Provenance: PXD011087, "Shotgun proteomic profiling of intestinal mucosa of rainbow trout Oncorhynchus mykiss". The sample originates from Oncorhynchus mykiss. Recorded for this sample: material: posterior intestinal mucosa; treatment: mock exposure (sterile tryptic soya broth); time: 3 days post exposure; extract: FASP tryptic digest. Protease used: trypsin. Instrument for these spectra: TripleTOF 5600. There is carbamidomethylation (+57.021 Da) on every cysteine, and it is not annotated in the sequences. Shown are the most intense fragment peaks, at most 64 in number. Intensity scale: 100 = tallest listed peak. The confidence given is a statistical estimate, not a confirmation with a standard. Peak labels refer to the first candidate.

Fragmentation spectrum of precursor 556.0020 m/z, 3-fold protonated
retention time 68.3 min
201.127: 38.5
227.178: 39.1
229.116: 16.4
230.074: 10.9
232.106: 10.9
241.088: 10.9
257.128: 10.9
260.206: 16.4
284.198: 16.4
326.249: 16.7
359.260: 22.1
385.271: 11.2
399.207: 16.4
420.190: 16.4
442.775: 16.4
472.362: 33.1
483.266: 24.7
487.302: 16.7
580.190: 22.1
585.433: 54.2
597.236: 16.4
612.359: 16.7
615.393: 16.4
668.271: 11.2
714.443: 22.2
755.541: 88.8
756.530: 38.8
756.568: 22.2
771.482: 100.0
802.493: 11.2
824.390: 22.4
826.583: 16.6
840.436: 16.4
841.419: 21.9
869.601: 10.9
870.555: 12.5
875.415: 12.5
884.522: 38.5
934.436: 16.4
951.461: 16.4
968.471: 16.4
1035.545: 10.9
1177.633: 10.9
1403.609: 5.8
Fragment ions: y3 +VIK at 359.260; y5 +LI at 585.433; y7 +GL at 755.541; y8 +A at 826.583; b2 +LL at 227.178; b7 at 840.436; b9 +AG at 968.471; b9-NH3 at 951.461; b11-NH3 at 1177.633; internal-GLL at 284.198
First choice: LLQQQDNAGLLIVIK [90%]
PTMs: none; Formula: C75H132N20O22; Theoretical neutral mass: 1664.9825 Da; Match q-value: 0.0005; Neutral mass: 1664.984 Da